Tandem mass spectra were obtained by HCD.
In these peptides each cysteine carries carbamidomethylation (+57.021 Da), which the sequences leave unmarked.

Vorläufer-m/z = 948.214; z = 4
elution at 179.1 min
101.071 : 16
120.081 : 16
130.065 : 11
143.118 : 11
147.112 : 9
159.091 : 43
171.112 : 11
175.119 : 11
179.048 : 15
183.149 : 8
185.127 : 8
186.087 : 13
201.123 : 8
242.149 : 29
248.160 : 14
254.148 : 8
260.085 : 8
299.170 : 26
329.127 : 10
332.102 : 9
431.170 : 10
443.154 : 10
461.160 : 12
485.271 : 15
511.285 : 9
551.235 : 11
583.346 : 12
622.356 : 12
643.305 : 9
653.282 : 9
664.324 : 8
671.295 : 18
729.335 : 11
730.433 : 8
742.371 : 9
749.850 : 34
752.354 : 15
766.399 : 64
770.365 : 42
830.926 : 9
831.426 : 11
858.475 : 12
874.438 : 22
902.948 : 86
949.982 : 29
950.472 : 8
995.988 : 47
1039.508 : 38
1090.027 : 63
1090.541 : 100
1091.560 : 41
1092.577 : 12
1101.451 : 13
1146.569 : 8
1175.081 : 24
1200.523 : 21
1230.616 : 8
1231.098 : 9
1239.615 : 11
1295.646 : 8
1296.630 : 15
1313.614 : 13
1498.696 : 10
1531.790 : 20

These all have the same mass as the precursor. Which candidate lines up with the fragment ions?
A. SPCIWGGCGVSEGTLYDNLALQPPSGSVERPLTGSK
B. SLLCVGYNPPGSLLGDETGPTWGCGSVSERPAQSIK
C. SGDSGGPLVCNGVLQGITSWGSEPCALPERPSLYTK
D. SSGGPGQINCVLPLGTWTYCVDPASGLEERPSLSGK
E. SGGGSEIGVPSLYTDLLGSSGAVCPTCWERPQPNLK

C.

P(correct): 99%
Fragment matches: immonium Q = 101.071; internal GI-CO = 143.118; y1 = 147.112; immonium W = 159.091; internal GI = 171.112; internal AL = 185.127; internal QG = 186.087; internal SL = 201.123; internal LQ = 242.149; y2 = 248.160; y4-NH3++ = 254.148; b3 = 260.085; internal LQG = 299.170; internal PCA = 329.127; internal CNG = 332.102; internal VCNG = 431.170; b6-H2O = 443.154; b6 = 461.160; a8 = 643.305; b8-H2O = 653.282; y17+++ = 664.324; b8 = 671.295; a9 = 742.371; b9-H2O = 752.354; y13++ = 766.399; b9 = 770.365; y14++ = 830.926; y14++ iso1 = 831.426; y15++ = 874.438; y16++ = 902.948; y17++ = 995.988; y18++ = 1039.508; y19++ = 1090.027; b12 = 1101.451; y20++ = 1146.569; y21++ = 1175.081; b13 = 1200.523; y23++ = 1295.646; b14 = 1313.614; b16 = 1498.696; y13 = 1531.790